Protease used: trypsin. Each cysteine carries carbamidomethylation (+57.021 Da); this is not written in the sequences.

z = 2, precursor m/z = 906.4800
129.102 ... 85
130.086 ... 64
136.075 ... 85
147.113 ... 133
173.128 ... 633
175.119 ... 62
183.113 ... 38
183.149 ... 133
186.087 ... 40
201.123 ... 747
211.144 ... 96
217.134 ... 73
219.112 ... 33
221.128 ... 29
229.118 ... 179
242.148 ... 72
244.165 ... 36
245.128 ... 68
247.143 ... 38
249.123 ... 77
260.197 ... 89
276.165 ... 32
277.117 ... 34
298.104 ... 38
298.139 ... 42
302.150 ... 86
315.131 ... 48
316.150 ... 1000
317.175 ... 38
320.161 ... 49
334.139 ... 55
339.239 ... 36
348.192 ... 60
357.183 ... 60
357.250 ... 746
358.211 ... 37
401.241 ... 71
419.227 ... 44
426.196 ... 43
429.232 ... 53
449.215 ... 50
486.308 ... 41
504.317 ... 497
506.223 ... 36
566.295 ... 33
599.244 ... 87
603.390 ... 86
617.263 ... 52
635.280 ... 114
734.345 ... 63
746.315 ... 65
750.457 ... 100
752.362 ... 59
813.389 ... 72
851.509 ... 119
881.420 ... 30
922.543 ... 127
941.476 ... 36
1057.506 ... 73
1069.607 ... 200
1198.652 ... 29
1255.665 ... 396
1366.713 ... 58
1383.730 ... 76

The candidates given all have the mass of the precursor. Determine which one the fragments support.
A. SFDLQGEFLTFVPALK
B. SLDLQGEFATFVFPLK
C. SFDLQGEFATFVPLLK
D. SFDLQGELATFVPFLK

Answer: B
Matched b and y ions per candidate: 2 for A, 15 for B, 2 for C and 7 for D.

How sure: 99%
Assigned peaks:
| m/z | ion |
|---|---|
| 147.113 | y1 |
| 260.197 | y2 |
| 357.250 | y3 |
| 504.317 | y4 |
| 603.390 | y5 |
| 750.457 | y6 |
| 851.509 | y7 |
| 922.543 | y8 |
| 1069.607 | y9 |
| 1198.652 | y10 |
| 1255.665 | y11 |
| 1383.730 | y12 |
| 201.123 | b2 |
| 316.150 | b3 |
| 429.232 | b4 |
| 129.102 | y1-H2O |
| 130.086 | y1-NH3 |
| 339.239 | y3-H2O |
| 486.308 | y4-H2O |
| 1366.713 | y12-NH3 |
| 183.113 | b2-H2O |
| 298.139 | b3-H2O |
| 173.128 | a2 |
| 401.241 | a4 |
| 183.149 | PL-CO internal |
| 186.087 | QG internal |
| 211.144 | PL internal |
| 217.134 | FP-CO internal |
| 219.112 | FA internal |
| 221.128 | TF-CO internal |
| 229.118 | LD internal |
| 242.148 | LQ internal |
| 245.128 | FP internal |
| 247.143 | FV internal |
| 249.123 | TF internal |
| 277.117 | EF internal |
| 302.150 | FAT-H2O internal |
| 315.131 | QGE internal |
| 320.161 | FAT internal |
| 334.139 | GEF internal |
| 348.192 | TFV internal |
| 358.211 | FPL internal |
| 419.227 | ATFV internal |